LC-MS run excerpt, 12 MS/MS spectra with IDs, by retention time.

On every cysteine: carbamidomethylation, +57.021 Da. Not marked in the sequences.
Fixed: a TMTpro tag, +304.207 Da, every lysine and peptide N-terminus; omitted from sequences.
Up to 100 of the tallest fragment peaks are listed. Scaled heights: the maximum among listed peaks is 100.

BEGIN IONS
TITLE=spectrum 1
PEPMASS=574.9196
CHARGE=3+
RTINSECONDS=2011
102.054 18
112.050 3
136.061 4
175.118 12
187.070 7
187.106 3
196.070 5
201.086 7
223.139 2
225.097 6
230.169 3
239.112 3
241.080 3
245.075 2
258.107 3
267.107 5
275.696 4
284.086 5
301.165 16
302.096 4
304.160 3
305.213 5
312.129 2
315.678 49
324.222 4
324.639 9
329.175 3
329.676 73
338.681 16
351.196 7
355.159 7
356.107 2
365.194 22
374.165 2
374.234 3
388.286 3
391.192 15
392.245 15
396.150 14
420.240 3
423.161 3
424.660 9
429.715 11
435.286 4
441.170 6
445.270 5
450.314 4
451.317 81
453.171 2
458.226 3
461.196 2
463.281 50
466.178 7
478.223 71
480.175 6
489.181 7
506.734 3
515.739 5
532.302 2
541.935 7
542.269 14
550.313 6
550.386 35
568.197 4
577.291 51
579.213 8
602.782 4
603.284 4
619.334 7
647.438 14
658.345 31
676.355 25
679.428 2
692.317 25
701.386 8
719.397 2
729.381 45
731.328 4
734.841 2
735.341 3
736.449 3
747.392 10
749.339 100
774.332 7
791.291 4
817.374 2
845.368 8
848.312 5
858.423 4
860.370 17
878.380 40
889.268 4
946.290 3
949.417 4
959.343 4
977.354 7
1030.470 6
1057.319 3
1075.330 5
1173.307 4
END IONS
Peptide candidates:
#1 SASS[Phospho]GAEGDVSSER | 95%
Formula: C58[13C]7H109N18[15N]2O32P
Monoisotopic mass: 1721.7430 Da
Annotation:
175.12: y1
304.16: y2
391.19: y3
478.22: y4
577.29: y5
692.32: y6
749.34: y7
878.38: y8
949.42: y9
392.25: b1
463.28: b2
550.31: b3
774.33: b5
845.37: b6
374.17: y3-NH3
461.20: y4-NH3
731.33: y7-H2O
860.37: y8-H2O
445.27: b2-H2O
532.30: b3-H2O
619.33: b4-H3PO4
676.36: b5-H3PO4
747.39: b6-H3PO4
435.29: a2
817.37: a6
187.07: internal EG
187.11: internal VS
201.09: internal AE
258.11: internal GAE
284.09: internal EGD-H2O
302.10: internal EGD
102.05: E immonium
305.21: whole tag

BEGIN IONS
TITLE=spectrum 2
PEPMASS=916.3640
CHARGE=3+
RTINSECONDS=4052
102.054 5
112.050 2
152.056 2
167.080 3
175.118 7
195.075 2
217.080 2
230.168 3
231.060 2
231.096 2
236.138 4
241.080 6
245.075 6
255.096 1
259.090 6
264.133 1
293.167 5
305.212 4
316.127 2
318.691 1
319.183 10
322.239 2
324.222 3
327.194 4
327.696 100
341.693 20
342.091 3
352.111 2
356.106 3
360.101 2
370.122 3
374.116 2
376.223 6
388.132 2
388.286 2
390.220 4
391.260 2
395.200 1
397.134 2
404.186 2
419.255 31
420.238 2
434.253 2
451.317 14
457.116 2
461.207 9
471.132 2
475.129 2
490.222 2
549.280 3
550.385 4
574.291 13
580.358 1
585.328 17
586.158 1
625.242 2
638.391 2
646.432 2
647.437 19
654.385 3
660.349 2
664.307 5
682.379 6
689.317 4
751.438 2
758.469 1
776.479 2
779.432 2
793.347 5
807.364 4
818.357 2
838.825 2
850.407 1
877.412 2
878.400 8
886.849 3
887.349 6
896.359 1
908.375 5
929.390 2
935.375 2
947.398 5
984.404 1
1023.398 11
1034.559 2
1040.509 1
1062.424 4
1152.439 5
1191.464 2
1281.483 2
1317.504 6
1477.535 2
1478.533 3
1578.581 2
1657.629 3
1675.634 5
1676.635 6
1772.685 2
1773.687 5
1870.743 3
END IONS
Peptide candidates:
#1 NPS[Phospho]PPPPTCGS[Phospho]EDEEDLGGGDR | 90%
#2 NPS[Phospho]PPPPT[Phospho]CGSEDEEDLGGGDR | 10%
The site of the modification is ambiguous.
Formula: C99[13C]7H166N28[15N]2O49P2S
Monoisotopic mass: 2746.0791 Da
Annotation, taking the likeliest candidate:
175.12: y1
404.19: y4
461.21: y5
574.29: y6
689.32: y7
818.36: y8
947.40: y9
1062.42: y10
1191.46: y11
419.26: b1
877.41: b5
929.39: y9-H2O
1317.50: y13-H3PO4
1477.54: y14-H3PO4
1578.58: y15-H3PO4
1675.63: y16-H3PO4
1772.69: y17-H3PO4
886.85: y17-H3PO4^2
935.38: y18-H3PO4^2
585.33: b3-H3PO4
682.38: b4-H3PO4
779.43: b5-H3PO4
391.26: a1
356.11: internal EDE-H2O
374.12: internal EDE
102.05: E immonium
305.21: whole tag
887.35: y17-H3PO4^2 13C
1478.53: y14-H3PO4 13C
1676.64: y16-H3PO4 13C

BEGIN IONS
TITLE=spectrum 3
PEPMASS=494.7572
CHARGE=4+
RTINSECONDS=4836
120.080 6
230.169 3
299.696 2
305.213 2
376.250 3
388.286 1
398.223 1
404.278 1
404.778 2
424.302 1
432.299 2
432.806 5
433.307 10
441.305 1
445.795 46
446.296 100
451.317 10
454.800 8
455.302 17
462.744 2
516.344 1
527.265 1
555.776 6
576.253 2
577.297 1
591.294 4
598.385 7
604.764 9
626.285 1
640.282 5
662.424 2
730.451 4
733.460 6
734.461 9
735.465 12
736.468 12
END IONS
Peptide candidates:
#1 VGAHGS[Phospho]EEGAVFK | 90%
Formula: C72[13C]14H137N18[15N]4O28P
Monoisotopic mass: 1975.0061 Da
Annotation:
451.32: y1
598.39: y2
299.70: y2^2
404.28: b1
576.25: b8^2
604.76: b9^2
640.28: b10^2
398.22: b6-H3PO4^2
462.74: b7-H3PO4^2
527.27: b8-H3PO4^2
555.78: b9-H3PO4^2
591.29: b10-H3PO4^2
433.31: a2
120.08: F immonium
305.21: whole tag

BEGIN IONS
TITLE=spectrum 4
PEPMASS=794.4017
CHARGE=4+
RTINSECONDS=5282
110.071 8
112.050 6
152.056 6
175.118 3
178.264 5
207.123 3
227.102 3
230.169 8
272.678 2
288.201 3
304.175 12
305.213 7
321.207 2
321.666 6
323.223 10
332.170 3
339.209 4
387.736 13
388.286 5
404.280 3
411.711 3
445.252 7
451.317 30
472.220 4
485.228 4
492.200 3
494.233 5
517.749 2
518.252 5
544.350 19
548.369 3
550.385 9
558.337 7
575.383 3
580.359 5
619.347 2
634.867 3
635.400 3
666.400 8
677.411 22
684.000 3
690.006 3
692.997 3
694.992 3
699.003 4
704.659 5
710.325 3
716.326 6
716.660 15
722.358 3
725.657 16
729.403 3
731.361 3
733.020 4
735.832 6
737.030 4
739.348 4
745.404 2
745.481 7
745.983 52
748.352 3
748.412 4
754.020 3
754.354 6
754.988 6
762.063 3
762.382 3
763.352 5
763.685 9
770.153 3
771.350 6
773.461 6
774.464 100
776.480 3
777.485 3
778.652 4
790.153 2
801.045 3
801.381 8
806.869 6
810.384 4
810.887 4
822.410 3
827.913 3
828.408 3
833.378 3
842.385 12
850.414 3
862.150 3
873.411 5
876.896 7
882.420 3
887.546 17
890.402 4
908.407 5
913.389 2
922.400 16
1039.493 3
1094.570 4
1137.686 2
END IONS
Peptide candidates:
#1 RT[Phospho]PTM[Oxidation]PQEEAAACPPHILPPEK | 99%
Formula: C123[13C]14H223N32[15N]4O43PS2
Monoisotopic mass: 3173.5900 Da
Annotation:
451.32: y1
580.36: y2
677.41: y3
339.21: y3^2
774.46: y4
387.74: y4^2
887.55: y5
1137.69: y7
666.40: y9^2
1094.57: y17^2
321.67: b2^2
494.23: b5^2
735.83: b9^2
771.35: b10^2
806.87: b11^2
842.39: b12^2
922.40: b13^2
725.66: b16^3
763.35: b17^3
801.05: b18^3
544.35: b2-H3PO4
272.68: b2-H3PO4^2
722.36: b3-NH3
321.21: b3-H3PO4^2
822.41: b4-H2O
411.71: b4-H2O^2
485.23: b5-H2O^2
833.38: b12-H2O^2
873.41: b13-H3PO4^2
913.39: b13-H2O^2
227.10: internal PE
332.17: internal PPH
445.25: internal PPHI
492.20: internal CPPH
558.34: internal PPHIL
110.07: H immonium
305.21: whole tag
763.69: b17^3 13C
801.38: b18^3 13C

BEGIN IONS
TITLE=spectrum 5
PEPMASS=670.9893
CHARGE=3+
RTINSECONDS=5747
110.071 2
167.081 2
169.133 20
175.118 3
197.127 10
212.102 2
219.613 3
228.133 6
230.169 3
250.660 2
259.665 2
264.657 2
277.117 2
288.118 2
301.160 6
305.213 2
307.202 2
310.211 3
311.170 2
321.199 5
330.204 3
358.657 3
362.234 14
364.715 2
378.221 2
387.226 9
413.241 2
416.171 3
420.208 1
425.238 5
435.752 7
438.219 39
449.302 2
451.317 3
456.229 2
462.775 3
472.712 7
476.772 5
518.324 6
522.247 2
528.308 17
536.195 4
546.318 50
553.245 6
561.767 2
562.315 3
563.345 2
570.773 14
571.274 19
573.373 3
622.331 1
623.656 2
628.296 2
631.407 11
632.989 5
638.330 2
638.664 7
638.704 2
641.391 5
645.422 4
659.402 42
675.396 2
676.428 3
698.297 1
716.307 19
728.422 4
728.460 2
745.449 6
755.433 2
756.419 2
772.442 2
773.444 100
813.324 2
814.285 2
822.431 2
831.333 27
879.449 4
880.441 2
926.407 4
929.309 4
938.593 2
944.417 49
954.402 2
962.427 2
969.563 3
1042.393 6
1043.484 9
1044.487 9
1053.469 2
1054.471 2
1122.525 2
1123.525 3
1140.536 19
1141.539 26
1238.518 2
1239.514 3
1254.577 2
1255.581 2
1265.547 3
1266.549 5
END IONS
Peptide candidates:
#1 GPSLNPVLDYDHGS[Phospho]R | 95%
Formula: C78[13C]7H133N22[15N]2O30P
Monoisotopic mass: 2009.9533 Da
Annotation:
175.12: y1
536.20: y4
814.29: y6
929.31: y7
1042.39: y8
1238.52: y10
362.23: b1
546.32: b3
659.40: b4
773.44: b5
969.56: b7
301.16: y3-H3PO4
438.22: y4-H3PO4
219.61: y4-H3PO4^2
553.25: y5-H3PO4
716.31: y6-H3PO4
358.66: y6-H3PO4^2
831.33: y7-H3PO4
416.17: y7-H3PO4^2
944.42: y8-H3PO4
472.71: y8-H3PO4^2
1043.48: y9-H3PO4
522.25: y9-H3PO4^2
1140.54: y10-H3PO4
570.77: y10-H3PO4^2
1254.58: y11-H3PO4
528.31: b3-H2O
641.39: b4-H2O
755.43: b5-H2O
756.42: b5-NH3
518.32: a3
631.41: a4
745.45: a5
638.33: precursor-H3PO4^3
169.13: internal PV-CO
197.13: internal PV
212.10: internal NP
228.13: internal LN
310.21: internal PVL
311.17: internal NPV
425.24: internal PVLD
110.07: H immonium
305.21: whole tag
571.27: y10-H3PO4^2 13C
1044.49: y9-H3PO4 13C
1141.54: y10-H3PO4 13C

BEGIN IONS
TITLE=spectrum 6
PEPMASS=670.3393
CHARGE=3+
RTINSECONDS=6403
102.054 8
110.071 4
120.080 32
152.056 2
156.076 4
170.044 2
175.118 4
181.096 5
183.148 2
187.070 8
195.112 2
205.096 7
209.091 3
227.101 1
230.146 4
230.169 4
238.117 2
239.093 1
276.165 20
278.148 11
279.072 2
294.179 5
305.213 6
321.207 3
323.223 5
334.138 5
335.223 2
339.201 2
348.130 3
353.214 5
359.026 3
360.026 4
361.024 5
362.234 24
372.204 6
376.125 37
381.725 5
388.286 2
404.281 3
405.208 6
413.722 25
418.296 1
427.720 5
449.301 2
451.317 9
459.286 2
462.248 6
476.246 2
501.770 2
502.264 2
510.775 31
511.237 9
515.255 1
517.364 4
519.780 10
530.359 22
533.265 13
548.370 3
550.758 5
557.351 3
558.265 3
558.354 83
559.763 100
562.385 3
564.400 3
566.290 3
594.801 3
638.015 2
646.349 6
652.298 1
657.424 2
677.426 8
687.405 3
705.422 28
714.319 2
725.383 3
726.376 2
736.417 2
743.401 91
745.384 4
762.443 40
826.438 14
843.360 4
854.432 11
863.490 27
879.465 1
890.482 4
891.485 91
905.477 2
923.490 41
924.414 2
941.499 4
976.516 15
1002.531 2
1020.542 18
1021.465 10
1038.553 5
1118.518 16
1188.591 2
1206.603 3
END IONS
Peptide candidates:
#1 GPVFGEPPT[Phospho]PLQETR | 99%
Formula: C81[13C]7H139N20[15N]2O29P
Monoisotopic mass: 2007.9991 Da
Annotation:
175.12: y1
276.17: y2
405.21: y3
533.27: y4
646.35: y5
743.40: y6
372.20: y6^2
924.41: y7
1021.47: y8
511.24: y8^2
1118.52: y9
559.76: y9^2
362.23: b1
459.29: b2
558.35: b3
705.42: b4
762.44: b5
891.49: b6
515.26: y4-H2O
725.38: y6-H2O
726.38: y6-NH3
826.44: y7-H3PO4
413.72: y7-H3PO4^2
923.49: y8-H3PO4
462.25: y8-H3PO4^2
1020.54: y9-H3PO4
510.78: y9-H3PO4^2
550.76: y9-H2O^2
1206.60: y11-H3PO4
687.41: b4-H2O
530.36: a3
677.43: a4
863.49: a6
187.07: internal GE
195.11: internal PP
205.10: internal FG
209.09: internal EP-H2O
227.10: internal EP
279.07: internal PT[Phospho]
334.14: internal FGE
339.20: internal PLQ
376.13: internal PPT[Phospho]
714.32: internal PPT[Phospho]PLQ
102.05: E immonium
120.08: F immonium
305.21: whole tag

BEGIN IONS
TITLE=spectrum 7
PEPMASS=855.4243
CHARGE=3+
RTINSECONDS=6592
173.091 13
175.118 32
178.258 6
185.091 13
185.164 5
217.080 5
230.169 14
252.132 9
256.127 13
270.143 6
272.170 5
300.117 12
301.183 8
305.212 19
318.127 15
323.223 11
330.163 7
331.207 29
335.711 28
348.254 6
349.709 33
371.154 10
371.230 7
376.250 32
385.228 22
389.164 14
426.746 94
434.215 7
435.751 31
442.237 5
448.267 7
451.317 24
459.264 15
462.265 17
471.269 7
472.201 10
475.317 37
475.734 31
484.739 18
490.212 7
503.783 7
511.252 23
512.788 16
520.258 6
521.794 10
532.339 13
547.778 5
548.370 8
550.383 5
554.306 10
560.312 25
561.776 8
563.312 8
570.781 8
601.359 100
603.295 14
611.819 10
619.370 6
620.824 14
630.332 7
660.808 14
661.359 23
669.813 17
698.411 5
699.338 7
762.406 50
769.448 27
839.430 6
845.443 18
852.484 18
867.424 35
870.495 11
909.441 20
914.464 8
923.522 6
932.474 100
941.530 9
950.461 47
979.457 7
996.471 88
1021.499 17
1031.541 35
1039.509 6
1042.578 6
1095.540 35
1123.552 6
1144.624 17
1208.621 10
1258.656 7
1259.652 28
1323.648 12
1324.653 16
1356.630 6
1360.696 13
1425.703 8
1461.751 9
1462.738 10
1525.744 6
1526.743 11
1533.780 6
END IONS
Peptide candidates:
#1 AVGS[Phospho]PATATTDLVSM[Oxidation]TTTQGVR | 98%
Formula: C97[13C]7H180N27[15N]2O41PS
Monoisotopic mass: 2563.2525 Da
Annotation:
175.12: y1
331.21: y3
459.26: y4
560.31: y5
661.36: y6
762.41: y7
909.44: y8
996.47: y9
1095.54: y10
1208.62: y11
1323.65: y12
1525.74: y14
376.25: b1
475.32: b2
532.34: b3
699.34: b4
867.42: b6
1039.51: b8
1356.63: b11
442.24: y4-NH3
845.44: y8-CH4SO
932.47: y9-CH4SO
1031.54: y10-CH4SO
1144.62: y11-CH4SO
1259.65: y12-CH4SO
1360.70: y13-CH4SO
1461.75: y14-CH4SO
601.36: b4-H3PO4
698.41: b5-H3PO4
769.45: b6-H3PO4
870.50: b7-H3PO4
950.46: b7-H2O
941.53: b8-H3PO4
1021.50: b8-H2O
1042.58: b9-H3PO4
1258.66: b11-H3PO4
348.25: a1
839.43: a6
173.09: internal AT
217.08: internal TD
252.13: internal PAT-H2O
270.14: internal PAT
300.12: internal TTD-H2O
318.13: internal TTD
330.16: internal TDL
389.16: internal ATTD
305.21: whole tag
1324.65: y12 13C
1526.74: y14 13C

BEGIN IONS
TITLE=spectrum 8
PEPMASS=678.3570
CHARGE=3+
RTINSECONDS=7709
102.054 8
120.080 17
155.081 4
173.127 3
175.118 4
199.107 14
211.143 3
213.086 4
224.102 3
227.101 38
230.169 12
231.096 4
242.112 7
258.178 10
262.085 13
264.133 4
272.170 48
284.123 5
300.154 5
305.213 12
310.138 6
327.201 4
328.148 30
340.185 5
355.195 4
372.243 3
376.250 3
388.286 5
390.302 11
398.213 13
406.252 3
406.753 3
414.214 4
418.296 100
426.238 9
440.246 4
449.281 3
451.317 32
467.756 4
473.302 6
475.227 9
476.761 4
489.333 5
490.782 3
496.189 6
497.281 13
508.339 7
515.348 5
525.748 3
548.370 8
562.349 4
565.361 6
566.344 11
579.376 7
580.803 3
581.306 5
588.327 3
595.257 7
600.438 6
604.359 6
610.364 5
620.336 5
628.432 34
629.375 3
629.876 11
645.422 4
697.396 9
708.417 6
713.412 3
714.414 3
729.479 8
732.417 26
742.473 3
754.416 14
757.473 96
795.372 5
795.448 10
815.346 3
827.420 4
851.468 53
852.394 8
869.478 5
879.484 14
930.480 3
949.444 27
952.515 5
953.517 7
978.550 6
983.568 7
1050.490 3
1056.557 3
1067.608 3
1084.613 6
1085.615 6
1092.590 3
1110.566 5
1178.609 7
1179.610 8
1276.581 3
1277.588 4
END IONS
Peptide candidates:
#1 LPLEPETPGSLVGS[Phospho]PR | 99%
Formula: C81[13C]7H147N20[15N]2O30P
Monoisotopic mass: 2032.0567 Da
Annotation:
175.12: y1
272.17: y2
496.19: y4
595.26: y5
795.37: y7
852.39: y8
949.44: y9
475.23: y9^2
1050.49: y10
525.75: y10^2
1276.58: y12
418.30: b1
515.35: b2
628.43: b3
757.47: b4
983.57: b6
1084.61: b7
398.21: y4-H3PO4
497.28: y5-H3PO4
610.36: y6-H3PO4
697.40: y7-H3PO4
754.42: y8-H3PO4
851.47: y9-H3PO4
426.24: y9-H3PO4^2
952.52: y10-H3PO4
476.76: y10-H3PO4^2
1178.61: y12-H3PO4
390.30: a1
600.44: a3
729.48: a4
155.08: internal PG
199.11: internal TP
211.14: internal PL
213.09: internal ET-H2O
224.10: internal PGS-H2O
227.10: internal EP
231.10: internal ET
242.11: internal PGS
310.14: internal PET-H2O
328.15: internal PET
340.19: internal PLE
355.20: internal PGSL
102.05: E immonium
305.21: whole tag
1085.62: b7 13C
1179.61: y12-H3PO4 13C
1277.59: y12 13C

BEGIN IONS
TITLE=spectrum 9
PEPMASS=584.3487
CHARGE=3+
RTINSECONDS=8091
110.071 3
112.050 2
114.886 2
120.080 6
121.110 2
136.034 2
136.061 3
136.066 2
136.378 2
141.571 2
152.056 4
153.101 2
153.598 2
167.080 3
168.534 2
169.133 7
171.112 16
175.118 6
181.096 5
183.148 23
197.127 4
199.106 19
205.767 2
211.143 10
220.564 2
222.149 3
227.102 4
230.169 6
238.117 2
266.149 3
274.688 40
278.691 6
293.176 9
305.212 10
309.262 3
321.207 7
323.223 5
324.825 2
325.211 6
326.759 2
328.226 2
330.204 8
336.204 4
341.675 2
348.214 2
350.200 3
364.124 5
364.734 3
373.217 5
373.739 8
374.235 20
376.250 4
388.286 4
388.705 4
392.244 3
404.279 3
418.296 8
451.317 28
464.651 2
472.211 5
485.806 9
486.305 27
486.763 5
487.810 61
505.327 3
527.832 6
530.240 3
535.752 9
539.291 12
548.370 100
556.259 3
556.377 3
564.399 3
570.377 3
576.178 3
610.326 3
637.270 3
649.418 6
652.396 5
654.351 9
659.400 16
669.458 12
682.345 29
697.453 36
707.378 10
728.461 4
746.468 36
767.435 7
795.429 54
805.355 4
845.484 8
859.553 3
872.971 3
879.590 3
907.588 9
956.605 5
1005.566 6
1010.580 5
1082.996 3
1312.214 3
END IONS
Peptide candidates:
#1 S[Phospho]PLLPLPTPK | 98%
Formula: C67[13C]14H138N13[15N]4O22P
Monoisotopic mass: 1750.0291 Da
Annotation:
451.32: y1
548.37: y2
274.69: y2^2
649.42: y3
325.21: y3^2
746.47: y4
373.74: y4^2
859.55: y5
956.61: y6
472.21: b1
682.35: b3
795.43: b4
1005.57: b6
728.46: y4-H2O
364.73: y4-H2O^2
697.45: b4-H3PO4
907.59: b6-H3PO4
654.35: a3
767.44: a4
171.11: internal PT-CO
181.10: internal PT-H2O
183.15: internal PL-CO
199.11: internal PT
211.14: internal PL
305.21: whole tag

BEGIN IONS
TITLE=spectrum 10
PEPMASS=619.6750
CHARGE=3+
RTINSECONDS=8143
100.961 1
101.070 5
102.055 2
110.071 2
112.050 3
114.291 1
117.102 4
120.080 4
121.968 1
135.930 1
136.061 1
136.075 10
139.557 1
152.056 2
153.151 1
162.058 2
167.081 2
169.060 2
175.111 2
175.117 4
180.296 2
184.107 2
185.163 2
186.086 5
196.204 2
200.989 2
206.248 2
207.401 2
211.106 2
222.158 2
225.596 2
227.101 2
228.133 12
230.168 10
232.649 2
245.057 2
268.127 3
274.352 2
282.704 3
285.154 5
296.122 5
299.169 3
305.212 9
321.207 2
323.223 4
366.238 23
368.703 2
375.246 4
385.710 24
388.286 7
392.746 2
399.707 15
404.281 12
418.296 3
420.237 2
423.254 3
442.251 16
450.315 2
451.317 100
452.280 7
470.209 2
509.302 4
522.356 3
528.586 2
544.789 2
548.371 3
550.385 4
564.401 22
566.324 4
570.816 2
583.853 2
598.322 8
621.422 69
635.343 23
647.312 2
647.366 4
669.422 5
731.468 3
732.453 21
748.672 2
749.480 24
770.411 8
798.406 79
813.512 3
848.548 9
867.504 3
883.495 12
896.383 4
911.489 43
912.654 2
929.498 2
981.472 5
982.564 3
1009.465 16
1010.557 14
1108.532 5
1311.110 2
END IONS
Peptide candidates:
#1 FGGS[Phospho]YIVQGLK | 99%
Formula: C71[13C]14H136N15[15N]4O24P
Monoisotopic mass: 1856.0094 Da
Annotation:
451.32: y1
564.40: y2
282.70: y2^2
621.42: y3
749.48: y4
375.25: y4^2
848.55: y5
452.28: b1
509.30: b2
566.32: b3
896.38: b5
1009.47: b6
1108.53: b7
731.47: y4-H2O
732.45: y4-NH3
635.34: b4-H3PO4
798.41: b5-H3PO4
911.49: b6-H3PO4
1010.56: b7-H3PO4
981.47: a6
186.09: internal QG
228.13: internal VQ
285.15: internal VQG
299.17: internal QGL
101.07: Q immonium
120.08: F immonium
136.08: Y immonium
305.21: whole tag

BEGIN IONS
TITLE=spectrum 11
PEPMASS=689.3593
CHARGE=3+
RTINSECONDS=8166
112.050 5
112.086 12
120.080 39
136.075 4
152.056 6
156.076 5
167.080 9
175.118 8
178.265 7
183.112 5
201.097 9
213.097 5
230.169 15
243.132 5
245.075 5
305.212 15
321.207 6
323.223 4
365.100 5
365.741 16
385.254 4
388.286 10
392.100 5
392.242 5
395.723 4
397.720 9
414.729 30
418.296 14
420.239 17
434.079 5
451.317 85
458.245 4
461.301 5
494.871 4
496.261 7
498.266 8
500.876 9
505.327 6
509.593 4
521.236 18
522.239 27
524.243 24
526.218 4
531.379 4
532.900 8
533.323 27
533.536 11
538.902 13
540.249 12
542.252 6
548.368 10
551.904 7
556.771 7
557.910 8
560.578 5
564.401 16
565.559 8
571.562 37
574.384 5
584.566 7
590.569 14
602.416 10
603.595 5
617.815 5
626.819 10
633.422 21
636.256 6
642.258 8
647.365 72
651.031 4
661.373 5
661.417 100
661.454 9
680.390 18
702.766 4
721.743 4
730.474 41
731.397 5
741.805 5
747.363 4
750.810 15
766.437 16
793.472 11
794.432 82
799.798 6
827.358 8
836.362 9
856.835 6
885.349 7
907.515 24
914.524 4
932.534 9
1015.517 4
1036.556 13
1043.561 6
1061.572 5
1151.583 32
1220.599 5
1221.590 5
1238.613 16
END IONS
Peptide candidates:
#1 DLNFLEDSPS[Phospho]LK | 99%
Formula: C77[13C]14H147N16[15N]4O31P
Monoisotopic mass: 2065.0630 Da
Annotation:
451.32: y1
564.40: y2
731.40: y3
414.73: y4^2
458.25: y5^2
420.24: b1
533.32: b2
647.37: b3
794.43: b4
907.52: b5
1036.56: b6
1151.58: b7
1238.61: b8
633.42: y3-H3PO4
730.47: y4-H3PO4
365.74: y4-H3PO4^2
932.53: y6-H3PO4
1061.57: y7-H3PO4
1220.60: b8-H2O
1221.59: b8-NH3
392.24: a1
505.33: a2
766.44: a4
243.13: internal LE
245.08: internal ED
120.08: F immonium
305.21: whole tag

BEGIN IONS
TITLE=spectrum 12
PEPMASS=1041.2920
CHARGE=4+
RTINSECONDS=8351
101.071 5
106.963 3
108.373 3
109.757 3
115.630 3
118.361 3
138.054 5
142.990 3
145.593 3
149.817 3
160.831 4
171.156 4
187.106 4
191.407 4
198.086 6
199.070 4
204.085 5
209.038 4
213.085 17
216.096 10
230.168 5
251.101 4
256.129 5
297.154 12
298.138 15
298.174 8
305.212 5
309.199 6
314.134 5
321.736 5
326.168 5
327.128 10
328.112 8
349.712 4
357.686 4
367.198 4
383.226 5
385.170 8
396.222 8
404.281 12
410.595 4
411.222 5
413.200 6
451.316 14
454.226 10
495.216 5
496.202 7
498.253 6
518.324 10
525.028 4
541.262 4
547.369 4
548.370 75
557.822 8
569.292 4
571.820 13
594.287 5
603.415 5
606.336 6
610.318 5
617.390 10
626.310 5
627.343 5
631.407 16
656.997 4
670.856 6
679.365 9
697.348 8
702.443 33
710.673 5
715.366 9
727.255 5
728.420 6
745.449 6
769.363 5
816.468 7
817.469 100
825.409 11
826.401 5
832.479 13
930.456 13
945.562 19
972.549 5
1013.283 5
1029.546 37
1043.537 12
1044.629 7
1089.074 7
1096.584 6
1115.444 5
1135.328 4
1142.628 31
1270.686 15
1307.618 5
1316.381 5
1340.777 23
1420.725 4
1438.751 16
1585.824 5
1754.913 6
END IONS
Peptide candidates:
#1 VNIADPDIQSEVSVQSPEAIAQQPAQVLSQS[Phospho]PK | 99%
Formula: C165[13C]14H296N43[15N]4O63P
Monoisotopic mass: 4161.1492 Da
Annotation:
451.32: y1
548.37: y2
715.37: y3
930.46: y5
1043.54: y6
1438.75: y10
404.28: b1
518.32: b2
631.41: b3
702.44: b4
817.47: b5
1029.55: b7
1142.63: b8
1270.69: b9
1585.82: b12
617.39: y3-H3PO4
309.20: y3-H3PO4^2
745.45: y4-H3PO4
825.41: y4-H2O
826.40: y4-NH3
832.48: y5-H3PO4
945.56: y6-H3PO4
1044.63: y7-H3PO4
1340.78: y10-H3PO4
1754.91: b14-NH3
603.42: a3
187.11: internal VS
198.09: internal QS-H2O
213.09: internal DP
216.10: internal QS
297.15: internal QPA
298.14: internal PEA
314.13: internal SPE
326.17: internal PDI
328.11: internal DPD
385.17: internal SPEA
396.22: internal PAQV
411.22: internal PEAI
454.23: internal PDIQ
541.26: internal PDIQS
610.32: internal PEAIAQ
101.07: Q immonium
305.21: whole tag

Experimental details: TMT-labelled peptides enriched for phosphopeptides (pS/pT/pY), fractionated, analysed by LC-MS with a 180 min gradient. Experimental condition: fraction: 1. Digestion of the proteins employed trypsin. The experiment used HCD for fragmentation.